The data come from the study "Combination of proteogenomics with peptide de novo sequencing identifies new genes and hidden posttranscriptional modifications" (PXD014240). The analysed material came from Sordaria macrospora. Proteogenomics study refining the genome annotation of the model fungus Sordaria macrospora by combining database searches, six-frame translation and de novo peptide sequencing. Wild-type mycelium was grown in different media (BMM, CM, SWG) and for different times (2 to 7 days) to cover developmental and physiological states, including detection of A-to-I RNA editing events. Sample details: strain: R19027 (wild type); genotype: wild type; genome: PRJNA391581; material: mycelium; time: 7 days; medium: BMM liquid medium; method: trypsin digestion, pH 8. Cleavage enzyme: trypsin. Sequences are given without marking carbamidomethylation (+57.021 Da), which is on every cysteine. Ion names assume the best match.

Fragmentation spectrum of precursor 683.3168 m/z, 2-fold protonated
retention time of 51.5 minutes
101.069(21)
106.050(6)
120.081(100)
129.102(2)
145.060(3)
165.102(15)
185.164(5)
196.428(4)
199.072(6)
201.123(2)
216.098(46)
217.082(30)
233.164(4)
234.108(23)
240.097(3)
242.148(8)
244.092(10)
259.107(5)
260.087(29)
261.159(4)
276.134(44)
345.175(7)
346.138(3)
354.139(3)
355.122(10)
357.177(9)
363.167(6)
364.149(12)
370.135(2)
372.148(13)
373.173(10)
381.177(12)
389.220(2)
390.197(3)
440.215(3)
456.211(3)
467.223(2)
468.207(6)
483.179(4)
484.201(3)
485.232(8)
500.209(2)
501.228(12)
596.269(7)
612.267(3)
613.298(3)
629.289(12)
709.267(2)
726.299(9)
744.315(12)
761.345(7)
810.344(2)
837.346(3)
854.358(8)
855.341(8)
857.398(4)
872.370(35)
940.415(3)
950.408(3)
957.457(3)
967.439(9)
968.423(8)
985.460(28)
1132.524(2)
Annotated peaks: y1 106.050, y2 234.108, y3 381.177, b2 145.060, b3 260.087, b4 373.173, b5 501.228, b6 629.289, b7 744.315, b8 872.370, b9 985.460, b10 1132.524, y2-H2O 216.098, y2-NH3 217.082, y3-H2O 363.167, y3-NH3 364.149, b5-NH3 484.201, b6-NH3 612.267, b7-H2O 726.299, b8-H2O 854.358, b8-NH3 855.341, b9-H2O 967.439, b9-NH3 968.423, a4 345.175, a9 957.457, int. IF-CO 233.164, int. LQ 242.148, int. QD 244.092, int. IF 261.159, int. FQ 276.134, int. DLQ 357.177, int. QQD 372.148, int. QIF 389.220, int. DLQQ 485.232, int. QQDQ 500.209, imm. Q 101.069, imm. F 120.081
Likeliest peptide: SGDLQQDQIFQS
Confidence: 99%
Molecular formula: C57H88N16O23 | Monoisotopic mass: 1364.6208 Da | Bond coverage: 10 of 11 | Protein: t-SNARE coiled-coil homology domain-containing protein (SMACR_07823, A0A8S8ZLB6) | Protein positions: 208-219 | Protein's organism: Sordaria macrospora | Cleavage: one end was not made by the enzyme | Order taken from the database: S1-G2